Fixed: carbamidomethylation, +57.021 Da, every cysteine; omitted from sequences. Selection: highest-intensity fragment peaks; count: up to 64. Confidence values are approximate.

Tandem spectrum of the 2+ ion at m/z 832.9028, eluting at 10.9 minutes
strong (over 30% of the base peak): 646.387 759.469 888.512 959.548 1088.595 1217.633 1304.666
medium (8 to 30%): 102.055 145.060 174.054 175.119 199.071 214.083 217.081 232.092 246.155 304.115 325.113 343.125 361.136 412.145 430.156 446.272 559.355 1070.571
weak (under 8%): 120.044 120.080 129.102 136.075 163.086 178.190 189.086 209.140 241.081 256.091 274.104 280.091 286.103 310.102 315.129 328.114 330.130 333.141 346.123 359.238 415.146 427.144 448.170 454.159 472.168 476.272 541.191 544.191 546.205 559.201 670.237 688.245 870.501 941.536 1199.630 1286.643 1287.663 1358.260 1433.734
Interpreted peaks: 175.119 is y1 | 246.155 is y2 | 359.238 is y3 | 446.272 is y4 | 559.355 is y5 | 646.387 is y6 | 759.469 is y7 | 888.512 is y8 | 959.548 is y9 | 1088.595 is y10 | 1217.633 is y11 | 1304.666 is y12 | 145.060 is b2 | 232.092 is b3 | 361.136 is b4 | 448.170 is b5 | 870.501 is y8-H2O | 941.536 is y9-H2O | 1070.571 is y10-H2O | 1199.630 is y11-H2O | 1286.643 is y12-H2O | 214.083 is b3-H2O | 343.125 is b4-H2O | 430.156 is b5-H2O | 559.201 is b6-H2O | 688.245 is b7-H2O | 333.141 is a4 | 189.086 is internal SE-CO | 199.071 is internal SE-H2O | 217.081 is internal SE | 256.091 is internal GSE-H2O | 274.104 is internal GSE | 286.103 is internal SES-H2O | 304.115 is internal SES | 328.114 is internal ESE-H2O | 330.130 is internal EEA | 346.123 is internal ESE | 102.055 is imm(E)
Peptide: SGSESEEAELSLSLAR - 99%
Mods: none; Elemental formula: C67H113N19O30; Calculated mass: 1663.7901 Da; Share of listed intensity explained: 86%; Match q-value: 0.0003; Precursor neutral mass: 1663.791 Da

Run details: Sample conditions: material: cells. The digesting enzyme was trypsin. Instrument used: Orbitrap Fusion Lumos.